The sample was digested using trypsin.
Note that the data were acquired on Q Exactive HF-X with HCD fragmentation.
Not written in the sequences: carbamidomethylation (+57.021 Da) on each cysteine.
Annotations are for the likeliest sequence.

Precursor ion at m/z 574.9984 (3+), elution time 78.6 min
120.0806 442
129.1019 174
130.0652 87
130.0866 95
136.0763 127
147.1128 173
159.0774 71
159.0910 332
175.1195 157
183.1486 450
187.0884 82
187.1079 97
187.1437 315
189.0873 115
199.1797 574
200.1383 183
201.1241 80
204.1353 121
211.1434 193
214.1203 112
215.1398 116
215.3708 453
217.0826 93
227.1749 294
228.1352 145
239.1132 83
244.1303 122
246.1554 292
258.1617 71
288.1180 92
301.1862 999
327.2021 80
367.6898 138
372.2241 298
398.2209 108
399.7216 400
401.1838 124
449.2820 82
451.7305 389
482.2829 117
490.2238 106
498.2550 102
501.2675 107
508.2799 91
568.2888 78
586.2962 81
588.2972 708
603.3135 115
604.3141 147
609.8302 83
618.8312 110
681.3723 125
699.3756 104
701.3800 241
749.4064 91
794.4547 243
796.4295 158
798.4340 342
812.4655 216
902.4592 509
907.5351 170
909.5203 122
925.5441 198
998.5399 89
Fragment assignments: 120.0806 = Imm-F, 129.1019 = y1-H2O+, 130.0866 = y1-NH3+, 147.1128 = y1+, 183.1486 = int(LP-CO), 187.1079 = y2-NH3+, 189.0873 = int(TS), 199.1797 = a2+, 201.1241 = int(SL), 204.1353 = y2+, 211.1434 = int(LP), 217.0826 = int(SE), 227.1749 = b2+, 239.1132 = int(HT), 288.1180 = int(SEA), 301.1862 = y3+, 372.2241 = y4+, 398.2209 = int(IFH), 399.7216 = y8++, 498.2550 = int(PISEA), 501.2675 = y5+, 588.2972 = y6+, 609.8302 = y12-H2O++, 618.8312 = y12++, 701.3800 = y7+, 794.4547 = b7-H2O+, 798.4340 = y8+, 812.4655 = b7+, 907.5351 = b8-H2O+, 925.5441 = b8+, 998.5399 = y10+
Sequence: LLIFHTSLPISEAPGK
Chance of being right: 99%
PTMs: none; Matched intensity: 58%; Backbone bonds with an ion: 12 of 15; Observed mass: 1721.973 Da; Order taken from the database: I3-F4, H5-T6